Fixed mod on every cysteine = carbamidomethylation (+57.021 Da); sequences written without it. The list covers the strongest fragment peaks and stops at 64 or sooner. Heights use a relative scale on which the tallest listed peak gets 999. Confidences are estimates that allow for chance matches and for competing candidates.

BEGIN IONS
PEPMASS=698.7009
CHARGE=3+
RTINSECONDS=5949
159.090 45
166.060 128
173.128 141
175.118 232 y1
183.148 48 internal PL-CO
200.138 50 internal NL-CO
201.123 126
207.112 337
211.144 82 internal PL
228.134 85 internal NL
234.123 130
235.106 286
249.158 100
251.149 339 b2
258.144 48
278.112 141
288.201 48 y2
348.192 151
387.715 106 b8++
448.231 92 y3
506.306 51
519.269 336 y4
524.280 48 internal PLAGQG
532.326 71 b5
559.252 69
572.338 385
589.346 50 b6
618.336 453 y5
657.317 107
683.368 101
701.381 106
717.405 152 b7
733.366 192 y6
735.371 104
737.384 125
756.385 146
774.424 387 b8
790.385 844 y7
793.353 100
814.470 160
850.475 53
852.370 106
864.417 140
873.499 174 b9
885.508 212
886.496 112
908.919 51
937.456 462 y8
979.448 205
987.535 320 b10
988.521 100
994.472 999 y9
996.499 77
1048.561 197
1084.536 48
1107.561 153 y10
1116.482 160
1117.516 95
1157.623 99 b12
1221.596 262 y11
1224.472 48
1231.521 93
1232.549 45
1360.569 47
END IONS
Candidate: IHPLAGQGVNLGFGDVACLR
Confidence: 99%
Monoisotopic mass: 2093.0840 Da
Mass error: -1.5 ppm
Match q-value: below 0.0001
Source protein: Ubiquinone biosynthesis monooxygenase COQ6, mitochondrial (MEDL_843, A0A8S3PNP3)
Precursor neutral mass: 2093.081 Da
Another precursor seems to contribute: SFLYAIEPSLQK (2+, m/z 698.38): 235.106 = b2 | 348.192 = b3 | 572.338 = y5 | 701.381 = y6 | 814.470 = y7 | 885.508 = y8 | 1048.561 = y9

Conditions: The sample is from Mytilus edulis. Recorded for this sample: material: digestive gland mitochondria; extract: phosphoprotein enrichment; treatment: normoxic control. Enzyme: trypsin. The experiment used Q Exactive as its mass spectrometer.